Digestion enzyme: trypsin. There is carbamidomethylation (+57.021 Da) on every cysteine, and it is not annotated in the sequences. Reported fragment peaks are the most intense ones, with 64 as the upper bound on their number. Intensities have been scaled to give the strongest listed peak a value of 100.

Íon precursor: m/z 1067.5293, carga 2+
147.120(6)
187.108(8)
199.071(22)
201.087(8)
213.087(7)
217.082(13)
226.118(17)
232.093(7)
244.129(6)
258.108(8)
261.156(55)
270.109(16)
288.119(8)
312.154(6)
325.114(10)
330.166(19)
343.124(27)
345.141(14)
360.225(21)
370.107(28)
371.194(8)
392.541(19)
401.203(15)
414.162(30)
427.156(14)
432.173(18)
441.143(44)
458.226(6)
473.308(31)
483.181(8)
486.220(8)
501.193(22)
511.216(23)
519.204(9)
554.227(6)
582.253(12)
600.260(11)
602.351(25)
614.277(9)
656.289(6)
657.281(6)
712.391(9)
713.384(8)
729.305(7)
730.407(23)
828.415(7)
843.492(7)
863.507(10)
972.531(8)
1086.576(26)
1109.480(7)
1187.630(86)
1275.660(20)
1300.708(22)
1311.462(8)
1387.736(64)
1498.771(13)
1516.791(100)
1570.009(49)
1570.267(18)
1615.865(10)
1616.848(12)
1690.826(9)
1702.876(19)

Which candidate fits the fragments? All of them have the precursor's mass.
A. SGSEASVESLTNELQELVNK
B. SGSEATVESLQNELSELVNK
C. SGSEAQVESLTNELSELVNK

A
The counts of b and y ions that match are 17 for A, 7 for B and 7 for C.

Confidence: 99%
Fragment ions:
* 261.156 = y(2)
* 360.225 = y(3)
* 473.308 = y(4)
* 602.351 = y(5)
* 730.407 = y(6)
* 843.492 = y(7)
* 972.531 = y(8)
* 1086.576 = y(9)
* 1187.630 = y(10)
* 1300.708 = y(11)
* 1387.736 = y(12)
* 1516.791 = y(13)
* 1615.865 = y(14)
* 1702.876 = y(15)
* 232.093 = b(3)
* 432.173 = b(5)
* 519.204 = b(6)
* 244.129 = y(2)-17
* 712.391 = y(6)-18
* 713.384 = y(6)-17
* 1498.771 = y(13)-18
* 343.124 = b(4)-18
* 414.162 = b(5)-18
* 501.193 = b(6)-18
* 600.260 = b(7)-18
* 729.305 = b(8)-18
* 187.108 = internal SV
* 199.071 = internal SE-18
* 201.087 = internal EA
* 217.082 = internal SE
* 258.108 = internal QE
* 270.109 = internal SEA-18
* 288.119 = internal SEA
* 312.154 = internal ESL-18
* 330.166 = internal ESL
* 345.141 = internal TNE
* 371.194 = internal ELQ
* 458.226 = internal LTNE